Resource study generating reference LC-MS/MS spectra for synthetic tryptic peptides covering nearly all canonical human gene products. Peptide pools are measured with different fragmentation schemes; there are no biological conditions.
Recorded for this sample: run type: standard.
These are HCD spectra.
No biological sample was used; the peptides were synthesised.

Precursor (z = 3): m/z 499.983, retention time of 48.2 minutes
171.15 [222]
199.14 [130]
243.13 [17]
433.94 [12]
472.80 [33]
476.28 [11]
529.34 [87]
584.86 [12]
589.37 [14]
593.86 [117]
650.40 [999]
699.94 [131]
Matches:
* VVLELGGLKISTLR, probability 0.99
Modified residues: none; Theoretical neutral mass: 1496.9290 Da; Backbone bonds with an ion: 7 of 13; Observed mass: 1496.927 Da; Residues whose order the peaks leave open: G6-K9, S11-R14
Assigned peaks: 171.15 = a_2, 199.14 = b_2, 243.13 = int(LE), 433.94 = y_12^3, 472.80 = y_9^2, 476.28 = y_4, 529.34 = y_10^2, 584.86 = y_11-H2O^2, 589.37 = y_5, 593.86 = y_11^2, 650.40 = y_12^2, 699.94 = y_13^2